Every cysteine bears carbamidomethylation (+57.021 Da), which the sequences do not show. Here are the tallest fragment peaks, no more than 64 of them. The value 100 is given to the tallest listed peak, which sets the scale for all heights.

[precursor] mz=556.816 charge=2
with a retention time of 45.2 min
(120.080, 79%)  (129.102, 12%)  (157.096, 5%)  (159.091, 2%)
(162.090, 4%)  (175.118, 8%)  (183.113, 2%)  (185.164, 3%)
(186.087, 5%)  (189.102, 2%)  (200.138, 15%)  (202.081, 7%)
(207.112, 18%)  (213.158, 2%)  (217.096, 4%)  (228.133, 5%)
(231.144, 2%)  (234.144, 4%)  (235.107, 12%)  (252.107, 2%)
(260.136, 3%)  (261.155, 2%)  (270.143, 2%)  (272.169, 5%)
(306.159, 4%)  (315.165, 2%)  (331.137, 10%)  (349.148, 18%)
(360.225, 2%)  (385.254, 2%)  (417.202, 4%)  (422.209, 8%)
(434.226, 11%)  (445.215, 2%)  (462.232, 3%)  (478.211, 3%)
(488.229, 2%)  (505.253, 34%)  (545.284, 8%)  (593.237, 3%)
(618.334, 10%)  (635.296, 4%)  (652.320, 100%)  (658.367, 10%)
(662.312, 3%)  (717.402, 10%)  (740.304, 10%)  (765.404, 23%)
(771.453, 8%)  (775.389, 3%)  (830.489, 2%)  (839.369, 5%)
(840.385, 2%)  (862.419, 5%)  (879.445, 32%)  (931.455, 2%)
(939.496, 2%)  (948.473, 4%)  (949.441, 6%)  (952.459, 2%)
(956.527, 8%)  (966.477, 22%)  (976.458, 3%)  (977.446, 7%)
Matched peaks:
- 175.118: y1
- 272.169: y2
- 385.254: y3
- 545.284: y4
- 658.367: y5
- 771.453: y6
- 956.527: y8
- 157.096: b2
- 939.496: y8-NH3
- 129.102: a2
Suggested sequence: GVGQLLCIPR
Certainty: 90%
Calculated monoisotopic mass: 1111.6172 Da; Explained intensity: 11%; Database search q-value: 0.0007; Source protein: ATP-dependent DNA helicase (CELE_Y69H2.7, K8F7X9); Organism: Caenorhabditis elegans; Neutral mass: 1111.617 Da

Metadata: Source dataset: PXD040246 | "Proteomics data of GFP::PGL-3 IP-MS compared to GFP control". This one is from Caenorhabditis elegans. The sample: material: embryos; treatment: heat stress (26 °C); extract: GFP-Trap immunoprecipitation. The sample was digested using trypsin. Note that the data were acquired on Orbitrap Exploris 480 with HCD fragmentation.